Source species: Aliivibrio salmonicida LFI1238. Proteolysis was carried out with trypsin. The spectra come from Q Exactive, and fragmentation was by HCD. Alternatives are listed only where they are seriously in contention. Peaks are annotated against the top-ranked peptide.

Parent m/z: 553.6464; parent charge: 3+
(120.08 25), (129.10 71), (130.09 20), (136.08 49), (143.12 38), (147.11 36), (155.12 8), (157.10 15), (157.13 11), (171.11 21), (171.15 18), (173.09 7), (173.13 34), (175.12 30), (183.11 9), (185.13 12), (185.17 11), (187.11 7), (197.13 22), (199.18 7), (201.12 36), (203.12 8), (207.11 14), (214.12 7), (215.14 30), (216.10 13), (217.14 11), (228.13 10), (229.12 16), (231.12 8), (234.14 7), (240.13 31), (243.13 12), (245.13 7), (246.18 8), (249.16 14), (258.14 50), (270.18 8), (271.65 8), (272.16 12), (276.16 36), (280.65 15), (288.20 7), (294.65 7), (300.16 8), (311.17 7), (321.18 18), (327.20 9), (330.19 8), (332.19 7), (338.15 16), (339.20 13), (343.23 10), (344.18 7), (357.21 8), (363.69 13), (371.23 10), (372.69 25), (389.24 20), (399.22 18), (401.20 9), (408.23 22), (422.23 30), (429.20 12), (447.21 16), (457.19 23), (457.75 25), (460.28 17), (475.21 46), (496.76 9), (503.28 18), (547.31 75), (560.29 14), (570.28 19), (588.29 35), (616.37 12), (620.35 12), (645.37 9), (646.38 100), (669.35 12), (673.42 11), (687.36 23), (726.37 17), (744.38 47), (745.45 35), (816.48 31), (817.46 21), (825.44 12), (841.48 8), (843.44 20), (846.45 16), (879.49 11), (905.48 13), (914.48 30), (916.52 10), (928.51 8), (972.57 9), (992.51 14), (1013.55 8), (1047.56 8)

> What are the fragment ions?
| m/z | ion |
|---|---|
| 147.11 | y1 |
| 276.16 | y2 |
| 389.24 | y3 |
| 460.28 | y4 |
| 547.31 | y5 |
| 646.38 | y6 |
| 745.45 | y7 |
| 816.48 | y8 |
| 972.57 | y10 |
| 338.15 | b3 |
| 475.21 | b4 |
| 588.29 | b5 |
| 294.65 | b5(2+) |
| 687.36 | b6 |
| 344.18 | b6(2+) |
| 744.38 | b7 |
| 372.69 | b7(2+) |
| 843.44 | b8 |
| 422.23 | b8(2+) |
| 914.48 | b9 |
| 457.75 | b9(2+) |
| 1013.55 | b10 |
| 129.10 | y1-H2O |
| 130.09 | y1-NH3 |
| 258.14 | y2-H2O |
| 371.23 | y3-H2O |
| 457.19 | b4-H2O |
| 570.28 | b5-H2O |
| 669.35 | b6-H2O |
| 726.37 | b7-H2O |
| 363.69 | b7-H2O(2+) |
| 825.44 | b8-H2O |
| 173.09 | a2 |
| 447.21 | a4 |
| 560.29 | a5 |
| 143.12 | int. VA-CO |
| 157.10 | int. VG |
| 157.13 | int. AI-CO |
| 171.11 | int. VA |
| 185.13 | int. AI |
| 187.11 | int. VS |
| 215.14 | int. IE-CO |
| 228.13 | int. GVA |
| 243.13 | int. IE |
| 270.18 | int. IVG |
| 272.16 | int. SAI |
| 327.20 | int. VGVA |
| 357.21 | int. AVVS |
| 401.20 | int. SAIE |

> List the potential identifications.
EAHHIVGVAVVSAIEK
Estimated confidence: 99%
Could also be: none